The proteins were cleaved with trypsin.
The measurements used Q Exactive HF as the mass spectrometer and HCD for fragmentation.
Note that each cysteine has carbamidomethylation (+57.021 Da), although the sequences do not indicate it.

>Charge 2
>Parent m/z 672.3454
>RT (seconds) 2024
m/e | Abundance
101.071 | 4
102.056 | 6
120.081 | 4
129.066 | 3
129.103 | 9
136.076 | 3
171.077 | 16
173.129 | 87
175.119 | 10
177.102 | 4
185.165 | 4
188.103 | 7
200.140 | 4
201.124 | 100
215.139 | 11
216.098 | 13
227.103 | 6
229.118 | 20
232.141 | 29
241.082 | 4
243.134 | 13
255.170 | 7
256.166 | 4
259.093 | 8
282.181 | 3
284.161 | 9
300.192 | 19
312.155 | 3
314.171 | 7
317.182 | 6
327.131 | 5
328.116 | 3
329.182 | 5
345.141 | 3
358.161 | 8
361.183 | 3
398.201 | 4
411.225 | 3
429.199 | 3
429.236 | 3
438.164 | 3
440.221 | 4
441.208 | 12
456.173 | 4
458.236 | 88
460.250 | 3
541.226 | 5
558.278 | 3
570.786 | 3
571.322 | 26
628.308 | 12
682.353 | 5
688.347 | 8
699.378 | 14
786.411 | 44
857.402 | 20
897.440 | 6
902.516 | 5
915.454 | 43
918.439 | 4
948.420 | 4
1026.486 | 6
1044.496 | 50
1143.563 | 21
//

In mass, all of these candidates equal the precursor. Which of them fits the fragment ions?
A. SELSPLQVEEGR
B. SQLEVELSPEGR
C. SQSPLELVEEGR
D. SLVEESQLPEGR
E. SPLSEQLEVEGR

Answer: D (SLVEESQLPEGR). The counts of b and y ions that match are 3 for A, 6 for B, 4 for C, 14 for D and 4 for E.

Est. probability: 99%
Peaks accounted for:
175.119 → y1
232.141 → y2
361.183 → y3
458.236 → y4
571.322 → y5
699.378 → y6
786.411 → y7
915.454 → y8
1044.496 → y9
1143.563 → y10
201.124 → b2
300.192 → b3
429.236 → b4
558.278 → b5
440.221 → y4-H2O
441.208 → y4-NH3
682.353 → y6-NH3
897.440 → y8-H2O
1026.486 → y9-H2O
282.181 → b3-H2O
411.225 → b4-H2O
173.129 → a2
188.103 → SQ-CO internal
216.098 → SQ internal
227.103 → PE internal
229.118 → VE internal
241.082 → EE-H2O internal
259.093 → EE internal
327.131 → ESQ-H2O internal
329.182 → SQL internal
345.141 → ESQ internal
358.161 → VEE internal
101.071 → imm. Q
102.056 → imm. E